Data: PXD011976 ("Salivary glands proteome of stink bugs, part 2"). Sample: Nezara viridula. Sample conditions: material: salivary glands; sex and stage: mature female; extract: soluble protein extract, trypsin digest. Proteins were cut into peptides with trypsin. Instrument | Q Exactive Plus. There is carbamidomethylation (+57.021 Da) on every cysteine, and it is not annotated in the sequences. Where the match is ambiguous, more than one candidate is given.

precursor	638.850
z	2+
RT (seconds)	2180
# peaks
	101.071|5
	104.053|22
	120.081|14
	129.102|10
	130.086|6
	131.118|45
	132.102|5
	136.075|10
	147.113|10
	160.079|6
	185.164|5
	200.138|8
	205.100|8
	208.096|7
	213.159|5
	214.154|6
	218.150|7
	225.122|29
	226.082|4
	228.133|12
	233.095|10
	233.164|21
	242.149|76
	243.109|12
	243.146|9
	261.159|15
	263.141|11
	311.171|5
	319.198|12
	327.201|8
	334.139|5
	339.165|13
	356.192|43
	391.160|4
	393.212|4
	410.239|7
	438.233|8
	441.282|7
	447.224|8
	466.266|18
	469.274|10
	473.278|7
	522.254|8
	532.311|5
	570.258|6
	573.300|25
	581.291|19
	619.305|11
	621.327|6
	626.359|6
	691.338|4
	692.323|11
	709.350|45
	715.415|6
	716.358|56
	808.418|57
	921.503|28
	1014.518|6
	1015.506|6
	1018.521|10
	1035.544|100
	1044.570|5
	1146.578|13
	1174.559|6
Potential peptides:
1. IQNLVQDFTAK	99%
Mods: none; Matched intensity: 65%; Bonds covered: 9 of 10; Residues the ladder does not order: I1-Q2
Fragment assignments:
147.11	y1
218.15	y2
319.20	y3
466.27	y4
581.29	y5
709.35	y6
808.42	y7
921.50	y8
1035.54	y9
242.15	b2
356.19	b3
469.27	b4
129.10	y1-H2O
130.09	y1-NH3
200.14	y2-H2O
691.34	y6-H2O
692.32	y6-NH3
1018.52	y9-NH3
1146.58	y10-NH3
573.30	y10-H2O^2
225.12	b2-NH3
339.17	b3-NH3
214.15	a2
441.28	a4
185.16	internal LV-CO
213.16	internal LV
228.13	internal NL
243.11	internal QN
327.20	internal NLV
391.16	internal QDF
101.07	immonium Q
120.08	immonium F